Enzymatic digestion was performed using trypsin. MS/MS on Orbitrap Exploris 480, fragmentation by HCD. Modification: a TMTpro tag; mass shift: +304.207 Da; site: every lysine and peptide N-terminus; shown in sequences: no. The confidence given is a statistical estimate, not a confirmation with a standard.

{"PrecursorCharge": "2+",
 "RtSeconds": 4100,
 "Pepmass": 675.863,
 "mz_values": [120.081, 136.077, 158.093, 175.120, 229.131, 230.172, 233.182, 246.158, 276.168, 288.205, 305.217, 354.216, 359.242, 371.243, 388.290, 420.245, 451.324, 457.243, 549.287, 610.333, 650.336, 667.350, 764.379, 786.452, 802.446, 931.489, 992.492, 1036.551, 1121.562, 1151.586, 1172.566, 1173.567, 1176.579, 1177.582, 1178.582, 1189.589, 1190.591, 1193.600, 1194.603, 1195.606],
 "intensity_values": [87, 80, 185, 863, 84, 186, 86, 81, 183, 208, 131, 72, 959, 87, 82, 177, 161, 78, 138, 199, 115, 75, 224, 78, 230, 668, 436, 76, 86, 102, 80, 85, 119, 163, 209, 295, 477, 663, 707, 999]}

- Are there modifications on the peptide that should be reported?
  Modifications to report: none.

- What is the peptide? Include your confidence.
  DETNLDLAR
Certainty: strong
Competing matches: none

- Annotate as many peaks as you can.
  - 175.120: y1
- 246.158: y2
- 359.242: y3
- 802.446: y7
- 931.489: y8
- 420.245: b1
- 549.287: b2
- 650.336: b3
- 764.379: b4
- 992.492: b6
- 158.093: y1-NH3
- 229.131: y2-NH3
- 457.243: y4-NH3
- 667.350: precursor-NH3²⁺
- 305.217: cleaved tag

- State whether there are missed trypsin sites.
  Missed cleavages: none.

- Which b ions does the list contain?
  b1, b2, b3, b4 and b6.